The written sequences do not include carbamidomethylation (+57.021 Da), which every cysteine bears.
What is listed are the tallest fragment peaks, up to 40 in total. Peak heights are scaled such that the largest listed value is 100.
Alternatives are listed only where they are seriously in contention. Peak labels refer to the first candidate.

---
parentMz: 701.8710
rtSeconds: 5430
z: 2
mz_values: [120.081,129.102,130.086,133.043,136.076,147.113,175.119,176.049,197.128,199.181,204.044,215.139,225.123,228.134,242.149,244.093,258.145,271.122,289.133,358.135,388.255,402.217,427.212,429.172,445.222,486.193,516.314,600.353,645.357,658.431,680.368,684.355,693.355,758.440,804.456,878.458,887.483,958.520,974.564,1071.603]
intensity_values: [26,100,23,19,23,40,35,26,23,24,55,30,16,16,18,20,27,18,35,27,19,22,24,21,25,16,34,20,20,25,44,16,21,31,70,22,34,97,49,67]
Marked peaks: 129.10 y1-H2O, 958.52 y9, 1071.60 y10, 204.04 b1, 147.11 y1, 516.31 y5, 887.48 y8, 758.44 y7, 258.15 y2-NH3, 176.05 a1, 445.22 b3, 427.21 b3-H2O, 130.09 y1-NH3, 693.36 p-NH3++, 600.35 y11++, 645.36 y6, 133.04 imm. C(cam), 388.26 y3, 242.15 internal LQ
Potential peptides: {"(carb)-CKLAELEGALQK": "strong"}
Chemical formula: C59H103N17O20S
Monoisotopic mass: 1401.7286 Da
Intensity explained: 55%
Backbone bonds with an ion: 9 of 11
Measured neutral mass: 1401.727 Da
Residues whose order the peaks leave open: G8-A9, L10-Q11

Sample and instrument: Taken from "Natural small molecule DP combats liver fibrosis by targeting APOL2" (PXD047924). Organism of origin: Homo sapiens. Sample conditions: strain: LX-2; material: hepatic stellate cells (live-cell labeling); comparison: 20 µM DP-PT probe versus 20 µM DP-PT probe plus 100 µM DP. Protein cleavage by trypsin. Data were collected with HCD fragmentation on Q Exactive.